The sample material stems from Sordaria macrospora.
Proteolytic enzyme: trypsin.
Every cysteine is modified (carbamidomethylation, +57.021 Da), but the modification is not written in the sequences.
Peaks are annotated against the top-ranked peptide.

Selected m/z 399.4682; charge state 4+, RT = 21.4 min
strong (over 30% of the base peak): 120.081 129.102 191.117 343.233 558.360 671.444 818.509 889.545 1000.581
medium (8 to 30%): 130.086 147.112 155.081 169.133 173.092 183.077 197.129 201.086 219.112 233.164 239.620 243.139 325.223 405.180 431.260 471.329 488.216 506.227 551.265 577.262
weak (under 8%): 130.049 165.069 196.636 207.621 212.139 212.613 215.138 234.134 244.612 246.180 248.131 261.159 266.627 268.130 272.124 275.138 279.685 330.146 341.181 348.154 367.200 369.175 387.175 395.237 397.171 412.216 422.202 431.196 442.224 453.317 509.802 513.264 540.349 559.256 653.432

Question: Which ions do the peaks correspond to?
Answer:
120.08,F immonium
129.10,y1-18
130.09,y1-17
147.11,y1
155.08,internal-TA-18
169.13,internal-PV-28
173.09,internal-TA
183.08,internal-AE-18
191.12,internal-AF-28
197.13,internal-PV
201.09,internal-AE
212.14,b2-64
219.11,internal-AF
233.16,internal-FL-28
244.61,b4-18^2
246.18,y2
261.16,internal-FL
272.12,internal-AEA
279.69,y5^2
325.22,y3-18
330.15,internal-EAF-18
341.18,b3-64
343.23,y3
348.15,internal-EAF
405.18,b3
453.32,y4-18
471.33,y4
488.22,b4-18
506.23,b4
509.80,y9^2
513.26,b5-64
540.35,y5-18
558.36,y5
559.26,b5-18
577.26,b5
653.43,y6-18
671.44,y6
818.51,y7
889.55,y8
1000.58,y9-18

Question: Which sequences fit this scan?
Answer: M[+15.9949]KETAEAFLSKPVK (99%)